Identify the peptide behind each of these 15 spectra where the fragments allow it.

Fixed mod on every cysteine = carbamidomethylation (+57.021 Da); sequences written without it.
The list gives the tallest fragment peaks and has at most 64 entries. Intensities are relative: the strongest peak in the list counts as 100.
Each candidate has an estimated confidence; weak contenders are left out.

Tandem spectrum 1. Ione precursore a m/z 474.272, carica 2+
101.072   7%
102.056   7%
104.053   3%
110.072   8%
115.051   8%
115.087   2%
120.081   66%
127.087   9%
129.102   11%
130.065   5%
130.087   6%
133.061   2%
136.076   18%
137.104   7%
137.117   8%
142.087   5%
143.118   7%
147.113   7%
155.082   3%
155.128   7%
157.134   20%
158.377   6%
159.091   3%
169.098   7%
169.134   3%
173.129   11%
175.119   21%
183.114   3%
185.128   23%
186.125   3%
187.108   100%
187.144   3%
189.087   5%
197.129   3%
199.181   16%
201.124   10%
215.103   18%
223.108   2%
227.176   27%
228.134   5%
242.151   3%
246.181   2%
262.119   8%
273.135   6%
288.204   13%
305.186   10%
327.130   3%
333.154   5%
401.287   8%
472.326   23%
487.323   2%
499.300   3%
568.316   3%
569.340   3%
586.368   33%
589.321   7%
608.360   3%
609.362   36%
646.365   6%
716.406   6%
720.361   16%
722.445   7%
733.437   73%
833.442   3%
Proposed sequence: N[Deamidated]VFNALIR - 99%
Modified residues: deamidation on N1
Monoisotopic mass: 946.5236 Da
Residues the ladder does not order: N1-V2
Interpreted peaks: 120.081 -> F immonium | 157.134 -> int. AL-CO | 175.119 -> y1 | 185.128 -> int. AL | 187.108 -> a2 | 199.181 -> int. LI-CO | 215.103 -> b2 | 227.176 -> int. LI | 262.119 -> int. FN | 288.204 -> y2 | 333.154 -> int. FNA | 401.287 -> y3 | 472.326 -> y4 | 569.340 -> y5-NH3 | 586.368 -> y5 | 716.406 -> y6-NH3 | 733.437 -> y6

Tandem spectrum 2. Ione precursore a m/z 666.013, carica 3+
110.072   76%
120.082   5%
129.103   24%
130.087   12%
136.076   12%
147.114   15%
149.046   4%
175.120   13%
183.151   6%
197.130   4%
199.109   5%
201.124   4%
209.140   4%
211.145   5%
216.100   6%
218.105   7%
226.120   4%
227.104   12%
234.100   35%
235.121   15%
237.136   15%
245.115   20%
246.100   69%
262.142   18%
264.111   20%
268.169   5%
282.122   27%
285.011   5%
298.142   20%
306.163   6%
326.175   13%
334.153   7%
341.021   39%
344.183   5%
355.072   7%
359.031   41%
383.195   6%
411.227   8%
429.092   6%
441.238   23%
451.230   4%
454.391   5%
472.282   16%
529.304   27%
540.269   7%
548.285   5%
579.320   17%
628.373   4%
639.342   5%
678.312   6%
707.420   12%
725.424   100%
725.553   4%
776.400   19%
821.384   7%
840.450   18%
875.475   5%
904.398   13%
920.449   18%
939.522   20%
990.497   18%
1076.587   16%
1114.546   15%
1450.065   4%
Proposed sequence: GSHPEALEVHVDPVGPLDK - 99%
Modified residues: none
Monoisotopic mass: 1995.0062 Da
Residues the ladder does not order: G1-H3, P4-E8, P16-L17
Interpreted peaks: 110.072 -> H immonium | 129.103 -> y1-H2O | 130.087 -> y1-NH3 | 147.114 -> y1 | 183.151 -> int. PL-CO | 197.130 -> int. PV | 199.109 -> int. PE-CO | 209.140 -> int. VH-CO | 211.145 -> int. PL | 227.104 -> int. PE | 235.121 -> int. HP | 237.136 -> int. VH | 245.115 -> y2-NH3 | 262.142 -> y2 | 264.111 -> b3-H2O | 268.169 -> int. GPL | 282.122 -> b3 | 298.142 -> int. PEA | 326.175 -> int. PLD | 383.195 -> int. GPLD | 411.227 -> int. PEAL | 472.282 -> y4 | 529.304 -> y5 | 540.269 -> int. PEALE | 579.320 -> y11-H2O++ | 628.373 -> y6 | 639.342 -> int. PEALEV | 707.420 -> y7-H2O | 725.424 -> y7 | 821.384 -> b8 | 840.450 -> y8 | 920.449 -> b9 | 939.522 -> y9 | 1076.587 -> y10

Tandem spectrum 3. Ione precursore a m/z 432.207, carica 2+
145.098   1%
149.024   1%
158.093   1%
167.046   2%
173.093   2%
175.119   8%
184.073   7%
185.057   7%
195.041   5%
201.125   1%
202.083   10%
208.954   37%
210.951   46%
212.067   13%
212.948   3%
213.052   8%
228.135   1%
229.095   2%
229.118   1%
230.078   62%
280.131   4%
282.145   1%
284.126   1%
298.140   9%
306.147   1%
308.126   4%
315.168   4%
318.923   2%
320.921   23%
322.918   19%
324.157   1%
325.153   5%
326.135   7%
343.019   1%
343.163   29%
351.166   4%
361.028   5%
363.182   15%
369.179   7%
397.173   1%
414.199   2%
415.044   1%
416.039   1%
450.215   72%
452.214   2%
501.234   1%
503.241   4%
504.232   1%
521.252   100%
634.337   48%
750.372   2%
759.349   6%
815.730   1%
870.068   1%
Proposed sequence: N[Deamidated]NLASGMR - 60%; else NN[Deamidated]LASGMR - 40%
Too few site-determining ions to place the modification firmly.
Interpreted peaks for the leading candidate: 158.093 -> y1-NH3 | 175.119 -> y1 | 202.083 -> a2 | 212.067 -> b2-H2O | 213.052 -> b2-NH3 | 228.135 -> int. NL | 230.078 -> b2 | 315.168 -> a3 | 325.153 -> b3-H2O | 326.135 -> b3-NH3 | 343.163 -> b3 | 363.182 -> y3 | 397.173 -> b4-NH3 | 414.199 -> b4 | 450.215 -> y4 | 501.234 -> b5 | 503.241 -> y5-H2O | 521.252 -> y5 | 634.337 -> y6

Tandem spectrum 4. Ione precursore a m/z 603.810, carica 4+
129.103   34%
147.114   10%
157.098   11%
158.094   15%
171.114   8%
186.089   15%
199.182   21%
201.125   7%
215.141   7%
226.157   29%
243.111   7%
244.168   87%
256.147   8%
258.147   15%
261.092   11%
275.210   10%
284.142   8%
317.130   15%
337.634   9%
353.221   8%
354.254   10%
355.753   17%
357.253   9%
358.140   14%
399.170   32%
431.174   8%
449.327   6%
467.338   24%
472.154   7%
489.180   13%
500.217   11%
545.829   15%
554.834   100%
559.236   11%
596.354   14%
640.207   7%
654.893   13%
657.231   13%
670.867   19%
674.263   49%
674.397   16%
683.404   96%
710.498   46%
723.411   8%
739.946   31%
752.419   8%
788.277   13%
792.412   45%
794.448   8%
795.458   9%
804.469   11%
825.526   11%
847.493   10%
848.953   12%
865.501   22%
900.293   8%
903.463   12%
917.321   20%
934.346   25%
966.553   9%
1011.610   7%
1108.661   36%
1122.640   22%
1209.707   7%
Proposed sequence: NAMNQDMEIGVTPWDPKKIPK - 99%
Modified residues: none
Monoisotopic mass: 2411.1977 Da
Residues the ladder does not order: N1-A2, P16-K18
Interpreted peaks: 129.103 -> y1-H2O | 147.114 -> y1 | 157.098 -> int. GV | 158.094 -> a2 | 171.114 -> int. IG | 186.089 -> b2 | 201.125 -> int. VT | 226.157 -> y2-H2O | 243.111 -> int. NQ | 244.168 -> y2 | 256.147 -> int. PW-CO | 258.147 -> int. GVT | 261.092 -> int. ME | 284.142 -> int. PW | 317.130 -> b3 | 354.254 -> int. PKK | 355.753 -> y6++ | 357.253 -> y3 | 358.140 -> int. NQD | 399.170 -> int. PWD | 431.174 -> b4 | 467.338 -> y4-H2O | 489.180 -> int. MNQD | 500.217 -> int. TPWD | 545.829 -> y9-H2O++ | 554.834 -> y9++ | 559.236 -> b5 | 596.354 -> y10-H2O++ | 654.893 -> y11++ | 657.231 -> b6-NH3 | 674.263 -> b6 | 674.397 -> y12-H2O++ | 683.404 -> y12++ | 710.498 -> y6 | 739.946 -> y13++ | 752.419 -> int. PWDPKK | 788.277 -> b7-NH3 | 795.458 -> y14-H2O++ | 804.469 -> y14++ | 825.526 -> y7 | 917.321 -> b8-NH3 | 934.346 -> b8 | 1011.610 -> y8 | 1108.661 -> y9 | 1209.707 -> y10

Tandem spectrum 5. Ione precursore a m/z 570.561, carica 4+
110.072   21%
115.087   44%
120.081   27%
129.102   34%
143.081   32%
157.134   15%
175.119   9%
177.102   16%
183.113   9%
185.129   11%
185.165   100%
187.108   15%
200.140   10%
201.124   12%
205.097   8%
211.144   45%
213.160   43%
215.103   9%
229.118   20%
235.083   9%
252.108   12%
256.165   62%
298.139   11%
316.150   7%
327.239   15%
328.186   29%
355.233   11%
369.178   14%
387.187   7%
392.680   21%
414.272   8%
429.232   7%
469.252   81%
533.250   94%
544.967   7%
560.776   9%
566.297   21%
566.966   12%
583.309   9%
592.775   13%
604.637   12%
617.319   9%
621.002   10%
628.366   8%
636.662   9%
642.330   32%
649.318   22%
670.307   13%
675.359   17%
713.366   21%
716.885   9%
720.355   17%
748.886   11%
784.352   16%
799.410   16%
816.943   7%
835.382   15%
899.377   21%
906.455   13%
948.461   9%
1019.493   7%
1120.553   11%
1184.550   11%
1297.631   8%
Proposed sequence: AALVIDVTAKLTAIDNHPM[Oxidation]NR - 99%
Modified residues: oxidation on M19
Monoisotopic mass: 2278.2104 Da
Residues the ladder does not order: T12-I14, P18-N20
Interpreted peaks: 110.072 -> H immonium | 115.087 -> a2 | 143.081 -> b2 | 157.134 -> int. AL-CO | 175.119 -> y1 | 183.113 -> int. VT-H2O | 185.129 -> int. AL | 185.165 -> int. LV-CO | 187.108 -> int. DV-CO | 200.140 -> int. AK | 201.124 -> int. VT | 213.160 -> int. LV | 215.103 -> int. DV | 229.118 -> int. ID | 252.108 -> int. NH | 256.165 -> b3 | 298.139 -> int. DVT-H2O | 316.150 -> int. DVT | 327.239 -> a4 | 328.186 -> int. VID | 355.233 -> b4 | 387.187 -> int. DVTA | 392.680 -> y6++ | 414.272 -> int. TAKL | 429.232 -> int. IDVT | 469.252 -> y4-CH4SO | 533.250 -> y4 | 560.776 -> y10-CH4SO++ | 566.297 -> y15+++ | 592.775 -> y10++ | 604.637 -> y16+++ | 617.319 -> y11-CH4SO++ | 642.330 -> y17+++ | 649.318 -> y11++ | 670.307 -> y5 | 675.359 -> y18+++ | 713.366 -> y12++ | 716.885 -> y13-CH4SO++ | 720.355 -> y6-CH4SO | 748.886 -> y13++ | 784.352 -> y6 | 799.410 -> y14++ | 835.382 -> y7-CH4SO | 899.377 -> y7 | 906.455 -> y16++ | 948.461 -> y8-CH4SO | 1120.553 -> y10-CH4SO | 1184.550 -> y10 | 1297.631 -> y11

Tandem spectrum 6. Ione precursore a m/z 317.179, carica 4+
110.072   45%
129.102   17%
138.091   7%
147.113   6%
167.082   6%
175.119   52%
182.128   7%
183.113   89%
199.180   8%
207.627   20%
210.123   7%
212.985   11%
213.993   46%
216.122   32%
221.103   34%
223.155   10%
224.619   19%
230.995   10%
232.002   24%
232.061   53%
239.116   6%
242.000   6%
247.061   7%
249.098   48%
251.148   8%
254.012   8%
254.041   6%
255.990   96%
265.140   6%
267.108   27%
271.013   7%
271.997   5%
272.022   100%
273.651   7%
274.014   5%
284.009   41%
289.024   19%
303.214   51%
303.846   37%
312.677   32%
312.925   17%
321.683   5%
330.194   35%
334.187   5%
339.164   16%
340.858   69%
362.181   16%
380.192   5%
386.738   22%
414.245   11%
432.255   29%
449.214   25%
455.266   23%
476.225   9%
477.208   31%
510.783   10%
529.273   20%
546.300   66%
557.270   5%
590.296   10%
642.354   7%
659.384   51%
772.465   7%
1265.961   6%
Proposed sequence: QVEHILNEKR - 99%
Modified residues: none
Monoisotopic mass: 1264.6888 Da
Residues the ladder does not order: Q1-E3
Interpreted peaks: 110.072 -> H immonium | 175.119 -> y1 | 207.627 -> y3-H2O++ | 210.123 -> b2-H2O | 223.155 -> int. HI-CO | 239.116 -> int. EH-CO | 249.098 -> int. EH-H2O | 251.148 -> int. HI | 265.140 -> y4-NH3++ | 267.108 -> int. EH | 273.651 -> y4++ | 303.214 -> y2 | 303.846 -> y7+++ | 312.677 -> prec-H2O++++ | 312.925 -> prec-NH3++++ | 321.683 -> y5-NH3++ | 330.194 -> y5++ | 339.164 -> b3-H2O | 362.181 -> int. EHI-H2O | 380.192 -> int. EHI | 386.738 -> y6++ | 414.245 -> y3-H2O | 432.255 -> y3 | 455.266 -> y7++ | 476.225 -> b4-H2O | 477.208 -> b4-NH3 | 510.783 -> y8-H2O++ | 529.273 -> y4-NH3 | 546.300 -> y4 | 590.296 -> b5-NH3 | 642.354 -> y5-NH3 | 659.384 -> y5 | 772.465 -> y6

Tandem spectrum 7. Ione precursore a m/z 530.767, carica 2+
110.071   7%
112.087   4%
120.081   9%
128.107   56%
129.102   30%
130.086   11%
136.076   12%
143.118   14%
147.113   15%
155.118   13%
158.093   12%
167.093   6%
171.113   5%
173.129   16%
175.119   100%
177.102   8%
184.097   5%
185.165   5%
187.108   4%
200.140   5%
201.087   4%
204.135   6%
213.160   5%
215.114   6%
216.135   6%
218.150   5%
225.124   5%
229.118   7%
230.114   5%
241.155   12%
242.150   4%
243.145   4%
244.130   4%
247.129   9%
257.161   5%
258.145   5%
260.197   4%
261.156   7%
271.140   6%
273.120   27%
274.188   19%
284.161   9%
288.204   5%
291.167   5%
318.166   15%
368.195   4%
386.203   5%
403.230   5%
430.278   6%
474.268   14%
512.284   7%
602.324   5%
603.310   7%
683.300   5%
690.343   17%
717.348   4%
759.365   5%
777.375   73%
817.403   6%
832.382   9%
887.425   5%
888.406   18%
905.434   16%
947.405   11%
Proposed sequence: [Acetyl]-LQSSEAEVR - 99%
Modified residues: acetylation on the N-terminus
Monoisotopic mass: 1059.5197 Da
Residues the ladder does not order: none
Interpreted peaks: 112.087 -> R-NH3 immonium | 128.107 -> a1 | 158.093 -> y1-NH3 | 175.119 -> y1 | 201.087 -> int. EA | 229.118 -> int. EV | 257.161 -> y2-NH3 | 274.188 -> y2 | 284.161 -> b2 | 386.203 -> y3-NH3 | 403.230 -> y3 | 474.268 -> y4 | 603.310 -> y5 | 690.343 -> y6 | 759.365 -> y7-H2O | 777.375 -> y7 | 887.425 -> y8-H2O | 888.406 -> y8-NH3 | 905.434 -> y8

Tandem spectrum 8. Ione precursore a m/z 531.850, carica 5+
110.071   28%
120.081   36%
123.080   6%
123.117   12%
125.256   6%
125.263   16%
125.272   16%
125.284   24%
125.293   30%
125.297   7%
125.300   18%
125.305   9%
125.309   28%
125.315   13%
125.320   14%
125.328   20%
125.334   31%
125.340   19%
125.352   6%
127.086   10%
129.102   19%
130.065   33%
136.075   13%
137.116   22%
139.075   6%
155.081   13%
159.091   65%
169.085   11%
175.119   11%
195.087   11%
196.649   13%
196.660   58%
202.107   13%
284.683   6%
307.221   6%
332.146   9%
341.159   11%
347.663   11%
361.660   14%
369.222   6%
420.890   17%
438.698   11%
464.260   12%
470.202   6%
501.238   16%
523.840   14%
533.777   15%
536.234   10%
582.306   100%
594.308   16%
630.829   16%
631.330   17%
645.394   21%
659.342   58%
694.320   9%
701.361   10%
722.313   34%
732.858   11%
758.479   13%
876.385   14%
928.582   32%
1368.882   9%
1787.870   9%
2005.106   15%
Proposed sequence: HGHFGWPGWEM[Oxidation]GPPGNWSPRPPR - 99%
Modified residues: oxidation on M11
Monoisotopic mass: 2654.2138 Da
Residues the ladder does not order: H1-G2, F4-G5, P7-G8, W9-E10, G15-R20
Interpreted peaks: 110.071 -> H immonium | 120.081 -> F immonium | 159.091 -> W immonium | 175.119 -> y1 | 195.087 -> b2 | 332.146 -> b3 | 341.159 -> int. GWP | 361.660 -> b6++ | 369.222 -> y3 | 420.890 -> y11+++ | 438.698 -> b8++ | 470.202 -> int. PGWE | 533.777 -> y9++ | 536.234 -> b5 | 582.306 -> y10++ | 630.829 -> y11++ | 631.330 -> y11++ M+1 | 659.342 -> y12++ | 694.320 -> a6 | 722.313 -> b6 | 732.858 -> y13++ | 876.385 -> b8

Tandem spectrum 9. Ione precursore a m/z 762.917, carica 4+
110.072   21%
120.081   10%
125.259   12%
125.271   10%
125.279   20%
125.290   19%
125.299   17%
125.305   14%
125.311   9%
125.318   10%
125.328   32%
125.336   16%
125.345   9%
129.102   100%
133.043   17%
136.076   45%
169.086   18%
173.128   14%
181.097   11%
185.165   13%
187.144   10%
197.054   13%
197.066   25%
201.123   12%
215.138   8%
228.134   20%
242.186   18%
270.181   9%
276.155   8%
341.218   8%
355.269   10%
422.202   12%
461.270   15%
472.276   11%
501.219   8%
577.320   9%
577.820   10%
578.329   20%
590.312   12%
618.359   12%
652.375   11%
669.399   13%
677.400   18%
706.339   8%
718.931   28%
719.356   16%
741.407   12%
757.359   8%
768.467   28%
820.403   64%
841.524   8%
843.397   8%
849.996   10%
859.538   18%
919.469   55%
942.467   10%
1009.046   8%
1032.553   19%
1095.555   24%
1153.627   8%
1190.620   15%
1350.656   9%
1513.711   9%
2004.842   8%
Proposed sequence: LKLYNKVPPNGLVVYCGTIVTEEGKEK - 99%
Modified residues: only the fixed ones
Monoisotopic mass: 3047.6365 Da
Residues the ladder does not order: L1-K2, Y4-V7, P8-L12, G17-T18, G24-K25, E26-K27
Interpreted peaks: 129.102 -> y1-H2O | 133.043 -> C(cam) immonium | 136.076 -> Y immonium | 173.128 -> int. VT-CO | 187.144 -> int. TI-CO | 201.123 -> int. VT | 215.138 -> int. TI | 242.186 -> b2 | 270.181 -> int. GLV | 276.155 -> y2 | 355.269 -> b3 | 461.270 -> y4 | 578.329 -> int. PPNGLV | 590.312 -> y5 | 669.399 -> b12++ | 718.931 -> b13++ | 719.356 -> y6 | 757.359 -> y13++ | 768.467 -> b14++ | 820.403 -> y7 | 841.524 -> b7-H2O | 849.996 -> b15++ | 859.538 -> b7 | 919.469 -> y8 | 1009.046 -> b18++ | 1032.553 -> y9 | 1095.555 -> y20++ | 1190.620 -> y11 | 1350.656 -> y12 | 1513.711 -> y13

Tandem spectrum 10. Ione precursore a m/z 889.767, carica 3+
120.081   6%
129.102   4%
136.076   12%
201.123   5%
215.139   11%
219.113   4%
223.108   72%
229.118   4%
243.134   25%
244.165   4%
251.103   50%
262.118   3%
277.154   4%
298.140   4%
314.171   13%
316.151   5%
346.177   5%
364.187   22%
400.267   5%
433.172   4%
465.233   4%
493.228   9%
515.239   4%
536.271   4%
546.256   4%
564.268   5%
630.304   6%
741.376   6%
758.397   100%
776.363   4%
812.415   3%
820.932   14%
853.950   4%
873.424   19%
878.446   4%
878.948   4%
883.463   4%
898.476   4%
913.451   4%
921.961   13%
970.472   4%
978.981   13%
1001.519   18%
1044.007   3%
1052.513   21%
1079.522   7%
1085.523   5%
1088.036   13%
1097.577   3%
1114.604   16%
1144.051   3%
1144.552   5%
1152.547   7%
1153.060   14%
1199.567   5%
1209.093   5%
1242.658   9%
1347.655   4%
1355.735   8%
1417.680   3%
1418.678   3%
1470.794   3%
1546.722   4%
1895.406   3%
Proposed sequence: SYLEAFNSN[Deamidated]GNNLQLKDPTCRPK - 98%
Modified residues: deamidation on N9
Monoisotopic mass: 2666.2759 Da
Residues the ladder does not order: S1-Y2, G10-N12, P18-C20, P22-K23
Interpreted peaks: 120.081 -> F immonium | 129.102 -> y1-H2O | 136.076 -> Y immonium | 215.139 -> int. LE-CO | 219.113 -> int. AF | 223.108 -> a2 | 243.134 -> int. LE | 244.165 -> y2 | 251.103 -> b2 | 262.118 -> int. FN | 277.154 -> int. YL | 314.171 -> int. LEA | 346.177 -> b3-H2O | 364.187 -> b3 | 400.267 -> y3 | 465.233 -> a4 | 493.228 -> b4 | 515.239 -> int. PTCR | 536.271 -> a5 | 546.256 -> b5-H2O | 564.268 -> b5 | 741.376 -> y6-NH3 | 758.397 -> y6 | 812.415 -> y14-NH3++ | 820.932 -> y14++ | 873.424 -> y7 | 878.446 -> y15++ | 878.948 -> y15++ M+1 | 913.451 -> y16-NH3++ | 921.961 -> y16++ | 970.472 -> y17-NH3++ | 978.981 -> y17++ | 1001.519 -> y8 | 1044.007 -> y18-NH3++ | 1052.513 -> y18++ | 1079.522 -> y19-NH3++ | 1088.036 -> y19++ | 1097.577 -> y9-NH3 | 1114.604 -> y9 | 1144.051 -> y20-NH3++ | 1144.552 -> y20-NH3++ M+1 | 1152.547 -> y20++ | 1209.093 -> y21++ | 1242.658 -> y10 | 1355.735 -> y11

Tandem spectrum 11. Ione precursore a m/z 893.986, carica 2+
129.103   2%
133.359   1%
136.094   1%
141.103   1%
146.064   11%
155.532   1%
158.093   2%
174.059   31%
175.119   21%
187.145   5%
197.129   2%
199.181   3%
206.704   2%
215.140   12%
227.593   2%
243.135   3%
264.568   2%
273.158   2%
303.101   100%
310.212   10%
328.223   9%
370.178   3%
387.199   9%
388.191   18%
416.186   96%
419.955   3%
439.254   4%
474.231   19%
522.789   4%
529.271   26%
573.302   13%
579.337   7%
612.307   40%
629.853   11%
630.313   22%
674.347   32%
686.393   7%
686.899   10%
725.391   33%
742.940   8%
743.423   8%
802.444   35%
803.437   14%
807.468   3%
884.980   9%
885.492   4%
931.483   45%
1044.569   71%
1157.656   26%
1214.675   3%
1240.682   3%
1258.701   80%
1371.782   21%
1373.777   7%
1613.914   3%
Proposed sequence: [Acetyl]-MELITILEKTVSPDR - 99%
Modified residues: acetylation on the N-terminus
Monoisotopic mass: 1785.9546 Da
Residues the ladder does not order: P13-D14
Interpreted peaks: 146.064 -> a1 | 158.093 -> y1-NH3 | 174.059 -> b1 | 175.119 -> y1 | 187.145 -> int. IT-CO | 197.129 -> int. IT-H2O | 215.140 -> int. IT | 243.135 -> int. EL | 303.101 -> b2 | 310.212 -> int. LIT-H2O | 328.223 -> int. LIT | 387.199 -> y3 | 388.191 -> a3 | 416.186 -> b3 | 474.231 -> y4 | 522.789 -> y9++ | 529.271 -> b4 | 573.302 -> y5 | 579.337 -> y10++ | 612.307 -> b5-H2O | 629.853 -> y11++ | 630.313 -> b5 | 674.347 -> y6 | 686.393 -> y12++ | 686.899 -> y12++ M+1 | 725.391 -> b6-H2O | 742.940 -> y13++ | 802.444 -> y7 | 807.468 -> y14++ | 884.980 -> prec-H2O++ | 931.483 -> y8 | 1044.569 -> y9 | 1157.656 -> y10 | 1214.675 -> b10 | 1240.682 -> y11-H2O | 1258.701 -> y11 | 1371.782 -> y12 | 1613.914 -> y14

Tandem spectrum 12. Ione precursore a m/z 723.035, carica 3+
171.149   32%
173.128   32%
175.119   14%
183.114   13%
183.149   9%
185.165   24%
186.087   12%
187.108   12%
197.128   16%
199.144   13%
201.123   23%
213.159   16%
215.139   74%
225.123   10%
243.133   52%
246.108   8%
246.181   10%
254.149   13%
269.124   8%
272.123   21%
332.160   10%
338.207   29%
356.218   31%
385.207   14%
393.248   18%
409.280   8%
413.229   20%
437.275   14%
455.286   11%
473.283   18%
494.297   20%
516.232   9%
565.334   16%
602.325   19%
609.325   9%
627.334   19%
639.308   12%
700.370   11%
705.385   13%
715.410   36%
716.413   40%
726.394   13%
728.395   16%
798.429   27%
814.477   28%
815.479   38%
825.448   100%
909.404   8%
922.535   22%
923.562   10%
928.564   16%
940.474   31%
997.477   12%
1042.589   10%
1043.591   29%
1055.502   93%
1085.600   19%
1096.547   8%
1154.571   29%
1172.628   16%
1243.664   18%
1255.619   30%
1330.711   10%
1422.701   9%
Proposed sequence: EILVGDVGQTVDDPYATFVK at M+1 - 90%
Modified residues: none
Monoisotopic mass: 2165.0892 Da
Residues the ladder does not order: E1-I2, G5-D6, V7-Q9, V19-K20
Interpreted peaks: 173.128 -> int. TV-CO | 183.114 -> int. TV-H2O | 185.165 -> int. LV-CO | 186.087 -> int. GQ | 197.128 -> y3++ | 201.123 -> int. TV | 213.159 -> int. LV | 215.139 -> a2 | 225.123 -> b2-H2O | 243.133 -> b2 | 246.181 -> y2 | 272.123 -> int. VGD | 332.160 -> int. PYA | 338.207 -> b3-H2O | 356.218 -> b3 | 385.207 -> int. LVGD | 393.248 -> y3 | 413.229 -> y7++ | 437.275 -> b4-H2O | 455.286 -> b4 | 494.297 -> y4 | 565.334 -> y5 | 609.325 -> b6-H2O | 627.334 -> b6 | 728.395 -> y6 | 825.448 -> y7 | 940.474 -> y8 | 1055.502 -> y9 | 1154.571 -> y10 | 1255.619 -> y11

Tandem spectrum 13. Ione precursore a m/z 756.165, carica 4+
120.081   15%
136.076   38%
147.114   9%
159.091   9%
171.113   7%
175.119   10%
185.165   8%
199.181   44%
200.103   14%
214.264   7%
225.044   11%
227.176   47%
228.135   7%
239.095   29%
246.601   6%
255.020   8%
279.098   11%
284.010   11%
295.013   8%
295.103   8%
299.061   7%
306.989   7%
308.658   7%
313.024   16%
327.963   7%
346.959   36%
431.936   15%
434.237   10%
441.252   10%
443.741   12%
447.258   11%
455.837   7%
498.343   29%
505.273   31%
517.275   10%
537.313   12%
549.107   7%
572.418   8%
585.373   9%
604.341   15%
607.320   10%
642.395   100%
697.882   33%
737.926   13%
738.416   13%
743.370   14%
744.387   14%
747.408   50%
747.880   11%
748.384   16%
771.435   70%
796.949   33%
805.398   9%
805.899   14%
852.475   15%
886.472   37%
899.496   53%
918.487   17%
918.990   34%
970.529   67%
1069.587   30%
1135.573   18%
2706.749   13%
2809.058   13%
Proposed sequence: ILVDLSNPGGRPALAYESVVAQEGSPILR - 90%
Modified residues: none
Monoisotopic mass: 3020.6295 Da
Residues the ladder does not order: V3-P8, G9-A15, Y16-V19, P26-L28
Interpreted peaks: 136.076 -> Y immonium | 171.113 -> int. VA | 175.119 -> y1 | 199.181 -> a2 | 200.103 -> int. AQ | 227.176 -> b2 | 441.252 -> y8-H2O++ | 498.343 -> y4 | 585.373 -> y5 | 642.395 -> y6 | 737.926 -> b15++ | 771.435 -> y7 | 852.475 -> b8 | 899.496 -> y8 | 918.487 -> b18-H2O++ | 918.990 -> b18-NH3++ | 970.529 -> y9 | 1069.587 -> y10

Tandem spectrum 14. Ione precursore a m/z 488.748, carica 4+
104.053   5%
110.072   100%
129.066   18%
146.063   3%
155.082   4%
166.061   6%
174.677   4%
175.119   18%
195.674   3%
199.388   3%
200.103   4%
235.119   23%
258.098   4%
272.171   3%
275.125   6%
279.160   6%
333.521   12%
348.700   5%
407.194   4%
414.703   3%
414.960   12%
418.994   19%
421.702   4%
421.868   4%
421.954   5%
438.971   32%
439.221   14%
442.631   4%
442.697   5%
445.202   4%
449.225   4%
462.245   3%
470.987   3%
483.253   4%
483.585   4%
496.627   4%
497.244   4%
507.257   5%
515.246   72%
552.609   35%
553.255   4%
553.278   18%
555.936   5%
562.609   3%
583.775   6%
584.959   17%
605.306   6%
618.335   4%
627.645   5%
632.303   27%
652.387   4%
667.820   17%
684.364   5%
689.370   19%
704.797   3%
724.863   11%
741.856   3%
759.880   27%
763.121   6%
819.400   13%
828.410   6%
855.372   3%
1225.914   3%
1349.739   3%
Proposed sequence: AGAPHALAPHPDRFSHDR - 99%
Modified residues: none
Monoisotopic mass: 1950.9561 Da
Residues the ladder does not order: A6-L7, P11-D17
Interpreted peaks: 110.072 -> H immonium | 129.066 -> b2 | 175.119 -> y1 | 200.103 -> b3 | 235.119 -> int. PH | 421.868 -> y10+++ | 438.971 -> y15++++ | 439.221 -> y15++++ M+1 | 462.245 -> b10++ | 470.987 -> y17++++ | 515.246 -> y8++ | 552.609 -> y14+++ | 583.775 -> y9++ | 584.959 -> y15+++ | 618.335 -> b7 | 627.645 -> y17+++ | 632.303 -> y10++ | 667.820 -> y11++ | 689.370 -> b8 | 759.880 -> y13++ | 819.400 -> y14-H2O++ | 828.410 -> y14++

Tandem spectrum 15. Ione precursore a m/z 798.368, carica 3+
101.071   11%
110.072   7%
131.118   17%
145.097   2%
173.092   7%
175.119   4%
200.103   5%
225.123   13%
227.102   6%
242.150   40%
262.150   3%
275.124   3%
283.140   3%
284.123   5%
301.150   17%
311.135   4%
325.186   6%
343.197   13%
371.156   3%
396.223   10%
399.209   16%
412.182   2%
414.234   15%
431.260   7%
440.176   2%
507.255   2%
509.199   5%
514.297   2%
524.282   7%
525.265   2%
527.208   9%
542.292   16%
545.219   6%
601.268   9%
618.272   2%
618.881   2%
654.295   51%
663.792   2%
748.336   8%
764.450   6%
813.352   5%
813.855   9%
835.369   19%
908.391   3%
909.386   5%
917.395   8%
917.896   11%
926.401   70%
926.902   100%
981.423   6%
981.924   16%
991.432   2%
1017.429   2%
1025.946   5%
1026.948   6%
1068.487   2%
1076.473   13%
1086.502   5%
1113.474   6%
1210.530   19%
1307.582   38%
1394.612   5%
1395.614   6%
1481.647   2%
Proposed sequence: LQTAQPEGSSSPPMFSFSDHSR - 99%
Modified residues: none
Monoisotopic mass: 2392.0754 Da
Residues the ladder does not order: L1-Q2, P6-E7, G8-S9, M14-F15, S18-D19
Interpreted peaks: 101.071 -> Q immonium | 110.072 -> H immonium | 145.097 -> int. TA-CO | 173.092 -> int. TA | 175.119 -> y1 | 200.103 -> int. AQ | 225.123 -> b2-NH3 | 227.102 -> int. PE | 242.150 -> b2 | 262.150 -> y2 | 283.140 -> int. QTA-H2O | 284.123 -> int. PEG | 301.150 -> int. QTA | 325.186 -> b3-H2O | 343.197 -> b3 | 371.156 -> int. PEGS | 396.223 -> b4-H2O | 399.209 -> y3 | 412.182 -> int. QPEG | 414.234 -> b4 | 514.297 -> a5 | 524.282 -> b5-H2O | 525.265 -> b5-NH3 | 542.292 -> b5 | 545.219 -> int. PEGSSS | 601.268 -> y5 | 654.295 -> y11++ | 748.336 -> y6 | 813.352 -> y15++ | 813.855 -> y15++ M+1 | 835.369 -> y7 | 917.395 -> y17-H2O++ | 917.896 -> y17-NH3++ | 926.401 -> y17++ | 926.902 -> y17++ M+1 | 981.423 -> y18-H2O++ | 981.924 -> y18-NH3++ | 1017.429 -> y19-NH3++ | 1025.946 -> y19++ | 1068.487 -> b11-H2O | 1076.473 -> y20++ | 1086.502 -> b11 | 1113.474 -> y9 | 1210.530 -> y10 | 1307.582 -> y11 | 1394.612 -> y12 | 1395.614 -> y12 M+1 | 1481.647 -> y13

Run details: Source organism: Homo sapiens. Enzymatic digestion was performed using trypsin. The technique used to fragment the peptides was HCD.